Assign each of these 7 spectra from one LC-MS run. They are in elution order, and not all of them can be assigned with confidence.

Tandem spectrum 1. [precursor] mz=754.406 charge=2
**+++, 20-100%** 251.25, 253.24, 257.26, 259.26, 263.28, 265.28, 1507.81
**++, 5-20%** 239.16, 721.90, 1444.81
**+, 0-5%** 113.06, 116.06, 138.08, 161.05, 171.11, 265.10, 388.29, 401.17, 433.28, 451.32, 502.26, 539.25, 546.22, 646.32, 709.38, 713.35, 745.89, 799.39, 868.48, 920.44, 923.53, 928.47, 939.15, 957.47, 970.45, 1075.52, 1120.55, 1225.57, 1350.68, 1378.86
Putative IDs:
1) [TMTpro]-QFETC[Carbamidomethyl]SK[TMTpro] [probable, 90%]
Monoisotopic mass: 1506.7998 Da
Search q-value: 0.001
Fragment ions: 433.28 = b1, 451.32 = y1, 709.38 = b3, 745.89 = parent-NH3²⁺, 928.47 = y5, 970.45 = b5, 1507.81 = parent

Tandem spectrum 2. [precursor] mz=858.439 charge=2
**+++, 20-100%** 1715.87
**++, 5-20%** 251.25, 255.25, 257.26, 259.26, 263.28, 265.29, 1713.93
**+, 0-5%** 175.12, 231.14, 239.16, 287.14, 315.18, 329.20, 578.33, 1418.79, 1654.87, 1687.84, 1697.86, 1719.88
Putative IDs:
1) [TMTpro]-C[Carbamidomethyl]ITLFQNDTGSR [uncertain, 60%]
Fragment ions: 175.12 = y1, 578.33 = b2, 1715.87 = parent

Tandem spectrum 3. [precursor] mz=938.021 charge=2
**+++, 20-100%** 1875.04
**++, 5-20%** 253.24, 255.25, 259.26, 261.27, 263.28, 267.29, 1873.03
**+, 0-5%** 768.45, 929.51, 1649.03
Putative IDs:
1) [TMTpro]-QTMLESLSTEK[TMTpro] [uncertain, 60%]
Fragment ions: 768.45 = y4, 929.51 = parent-NH3²⁺, 1875.04 = parent

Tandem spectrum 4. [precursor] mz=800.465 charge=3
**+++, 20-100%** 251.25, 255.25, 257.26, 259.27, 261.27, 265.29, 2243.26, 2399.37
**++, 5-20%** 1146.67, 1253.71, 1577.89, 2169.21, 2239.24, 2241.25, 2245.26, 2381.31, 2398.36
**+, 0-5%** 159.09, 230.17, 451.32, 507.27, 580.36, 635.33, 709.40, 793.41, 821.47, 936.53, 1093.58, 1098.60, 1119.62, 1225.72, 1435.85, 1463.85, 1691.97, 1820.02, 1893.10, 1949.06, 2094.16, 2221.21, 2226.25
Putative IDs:
1) [TMTpro]-SDQWK[TMTpro]PLNLEEK[TMTpro] [probable, 90%]
Monoisotopic mass: 2398.3678 Da
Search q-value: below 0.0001
Fragment ions: 159.09 = immonium W, 451.32 = y1, 507.27 = b2, 580.36 = y2, 635.33 = b3, 709.40 = y3, 936.53 = y5, 1146.67 = y7, 1225.72 = a5, 1253.71 = b5, 1435.85 = a7, 1463.85 = b7, 1577.89 = b8, 1820.02 = b10, 1893.10 = y10, 1949.06 = b11, 2399.37 = parent

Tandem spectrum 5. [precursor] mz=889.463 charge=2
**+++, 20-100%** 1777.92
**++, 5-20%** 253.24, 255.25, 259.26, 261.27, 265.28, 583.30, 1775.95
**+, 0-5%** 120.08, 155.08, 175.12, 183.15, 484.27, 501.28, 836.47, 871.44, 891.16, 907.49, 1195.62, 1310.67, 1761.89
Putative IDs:
1) [TMTpro]-YDPLNPLC[Carbamidomethyl]PGATR [probable, 90%]
Monoisotopic mass: 1776.9153 Da
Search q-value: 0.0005
Fragment ions: 501.28 = y5, 583.30 = b2, 871.44 = y8, 907.49 = b5, 1195.62 = y11, 1310.67 = y12, 1777.92 = parent

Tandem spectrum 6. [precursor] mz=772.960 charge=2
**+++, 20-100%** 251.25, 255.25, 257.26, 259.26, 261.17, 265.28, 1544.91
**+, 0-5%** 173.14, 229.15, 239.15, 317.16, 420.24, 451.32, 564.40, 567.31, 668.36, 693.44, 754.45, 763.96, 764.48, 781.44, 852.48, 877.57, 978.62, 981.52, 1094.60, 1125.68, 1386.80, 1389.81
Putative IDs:
1) [TMTpro]-DFTLAELK[TMTpro] [probable, 90%]
Monoisotopic mass: 1543.9107 Da
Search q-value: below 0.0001
Fragment ions: 420.24 = b1, 451.32 = y1, 564.40 = y2, 567.31 = b2, 668.36 = b3, 693.44 = y3, 763.96 = parent-H2O²⁺, 764.48 = y4, 781.44 = b4, 852.48 = b5, 877.57 = y5, 978.62 = y6, 981.52 = b6, 1094.60 = b7, 1125.68 = y7, 1544.91 = parent

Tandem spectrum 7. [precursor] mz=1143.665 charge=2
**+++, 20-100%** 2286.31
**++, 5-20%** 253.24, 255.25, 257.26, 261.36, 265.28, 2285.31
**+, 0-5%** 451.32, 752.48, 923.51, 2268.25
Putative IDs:
1) [TMTpro]-TQEFILNSPTVTSIK[TMTpro] [uncertain, 60%]
Fragment ions: 451.32 = y1, 752.48 = y4, 923.51 = b5, 2286.31 = parent

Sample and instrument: The sample derives from Cricetulus griseus. The study examines how S-sulfocysteine, a cysteine derivative used in feeds, is taken up and metabolized by antibody-producing CHO-K1 GS cells during a fed-batch process. Cells fed cysteine or S-sulfocysteine were sampled over culture days for metabolomics and TMT-based proteomics. These runs are high-pH fractions of one TMT-multiplexed day-10 proteome sample. Experimental condition: run type: fraction series; strain: CHO-K1 GS; material: cells; extract: tryptic peptides, high pH reversed-phase fraction; fraction: fraction 3. Protease used: trypsin. Analysis was carried out on timsTOF Pro.